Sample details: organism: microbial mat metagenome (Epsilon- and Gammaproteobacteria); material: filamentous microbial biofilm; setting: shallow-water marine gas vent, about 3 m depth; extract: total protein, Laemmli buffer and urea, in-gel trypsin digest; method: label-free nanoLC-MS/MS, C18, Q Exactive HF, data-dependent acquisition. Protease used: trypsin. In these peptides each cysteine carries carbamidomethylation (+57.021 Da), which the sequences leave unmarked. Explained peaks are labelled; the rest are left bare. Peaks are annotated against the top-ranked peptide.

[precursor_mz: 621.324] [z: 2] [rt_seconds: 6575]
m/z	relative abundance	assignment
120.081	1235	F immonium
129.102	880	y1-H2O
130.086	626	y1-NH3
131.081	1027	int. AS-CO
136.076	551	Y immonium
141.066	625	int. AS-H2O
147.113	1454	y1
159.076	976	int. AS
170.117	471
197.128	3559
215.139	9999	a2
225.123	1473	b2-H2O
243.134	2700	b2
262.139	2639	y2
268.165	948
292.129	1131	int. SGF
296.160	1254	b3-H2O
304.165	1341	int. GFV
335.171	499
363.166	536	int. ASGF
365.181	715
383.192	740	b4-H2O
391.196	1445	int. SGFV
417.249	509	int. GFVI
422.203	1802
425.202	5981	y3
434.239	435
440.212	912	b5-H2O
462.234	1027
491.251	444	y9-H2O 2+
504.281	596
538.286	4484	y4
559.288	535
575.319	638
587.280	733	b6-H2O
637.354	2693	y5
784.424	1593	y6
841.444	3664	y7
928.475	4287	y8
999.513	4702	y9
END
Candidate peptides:
- ELASGFVIYDK	0.99
PTMs: none; Formula: C58H88N12O18; Calculated monoisotopic mass: 1240.6340 Da; Share of listed intensity explained: 84%; Bond coverage: 9 of 10; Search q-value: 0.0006